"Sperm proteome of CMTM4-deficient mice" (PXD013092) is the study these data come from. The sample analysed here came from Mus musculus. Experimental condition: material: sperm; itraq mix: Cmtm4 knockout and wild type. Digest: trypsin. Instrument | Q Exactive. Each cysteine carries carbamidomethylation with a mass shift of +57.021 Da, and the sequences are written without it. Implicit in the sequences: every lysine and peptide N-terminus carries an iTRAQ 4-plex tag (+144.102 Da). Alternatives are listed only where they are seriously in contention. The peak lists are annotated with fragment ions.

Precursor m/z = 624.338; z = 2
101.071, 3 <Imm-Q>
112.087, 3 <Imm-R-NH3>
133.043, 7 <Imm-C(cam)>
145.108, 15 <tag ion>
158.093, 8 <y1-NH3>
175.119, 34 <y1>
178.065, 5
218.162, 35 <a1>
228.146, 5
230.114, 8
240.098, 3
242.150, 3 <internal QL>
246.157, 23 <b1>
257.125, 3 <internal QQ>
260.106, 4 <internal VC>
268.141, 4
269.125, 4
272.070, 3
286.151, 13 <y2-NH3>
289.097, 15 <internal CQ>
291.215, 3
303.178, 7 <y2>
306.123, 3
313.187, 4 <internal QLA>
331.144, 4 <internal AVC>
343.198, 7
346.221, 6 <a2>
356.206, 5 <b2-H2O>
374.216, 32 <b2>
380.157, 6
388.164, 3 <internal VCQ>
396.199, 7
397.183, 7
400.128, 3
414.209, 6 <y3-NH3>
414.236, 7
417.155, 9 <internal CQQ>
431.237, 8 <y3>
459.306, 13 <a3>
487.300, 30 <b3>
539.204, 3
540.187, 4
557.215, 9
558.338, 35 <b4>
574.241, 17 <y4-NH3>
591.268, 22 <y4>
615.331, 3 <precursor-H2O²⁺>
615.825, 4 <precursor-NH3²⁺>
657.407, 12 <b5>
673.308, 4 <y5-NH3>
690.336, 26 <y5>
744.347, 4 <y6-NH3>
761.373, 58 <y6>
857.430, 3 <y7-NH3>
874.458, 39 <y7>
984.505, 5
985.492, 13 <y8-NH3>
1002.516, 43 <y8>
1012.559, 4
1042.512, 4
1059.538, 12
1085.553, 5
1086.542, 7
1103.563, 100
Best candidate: TQLAVCQQR
Chance of being right: 99%
Next best: none
Elemental formula: C48[13C]3H90N17[15N]O16S
Monoisotopic mass: 1246.6574 Da
Bonds covered: 8 of 8
Protein match: Peptidyl-prolyl cis-trans isomerase FKBP4 (Fkbp4, P30416)
Residues: 391-399
Observed mass: 1246.661 Da
Residues whose order the peaks leave open: none